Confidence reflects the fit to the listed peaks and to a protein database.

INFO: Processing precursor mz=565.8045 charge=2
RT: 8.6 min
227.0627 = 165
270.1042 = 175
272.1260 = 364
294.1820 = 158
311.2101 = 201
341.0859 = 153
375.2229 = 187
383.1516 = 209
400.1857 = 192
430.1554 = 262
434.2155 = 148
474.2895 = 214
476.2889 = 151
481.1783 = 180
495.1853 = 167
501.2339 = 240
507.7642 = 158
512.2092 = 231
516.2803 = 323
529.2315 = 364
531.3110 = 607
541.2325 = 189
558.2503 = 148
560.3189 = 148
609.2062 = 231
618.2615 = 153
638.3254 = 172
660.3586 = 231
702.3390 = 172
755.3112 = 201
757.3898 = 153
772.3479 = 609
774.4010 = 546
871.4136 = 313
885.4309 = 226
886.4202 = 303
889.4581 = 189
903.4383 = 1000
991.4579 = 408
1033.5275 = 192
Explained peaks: 375.2229 [y3+ +DLK], 474.2895 [y4+ +V], 531.3110 [y5+ +G], 660.3586 [y6+ +E], 774.4010 [y7+ +N], 903.4383 [y8+ +E], 516.2803 [y9++ +K], 871.4136 [b8+], 885.4309 [y8-H2O+], 886.4202 [y8-NH3+], 507.7642 [y9-NH3++], 272.1260 [internal GVD], 430.1554 [internal ENEG]
Rank 1: VKENEGVDLK [very strong]
Mods: none | Formula: C48H83N13O18 | Theoretical neutral mass: 1129.5979 Da | Precursor error: -3.1 ppm | Matched intensity: 45% | Bonds covered: 8 of 9 | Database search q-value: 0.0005 | Neutral mass: 1129.594 Da | Order not fixed by the main ion series: L9-K10

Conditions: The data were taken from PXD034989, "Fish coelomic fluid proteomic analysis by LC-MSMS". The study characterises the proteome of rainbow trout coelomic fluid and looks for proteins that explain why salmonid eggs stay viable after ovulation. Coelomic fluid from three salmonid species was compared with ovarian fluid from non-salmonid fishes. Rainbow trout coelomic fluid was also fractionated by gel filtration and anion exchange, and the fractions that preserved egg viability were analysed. The protein sample was treated with trypsin for digestion. Spectra were acquired on timsTOF Pro.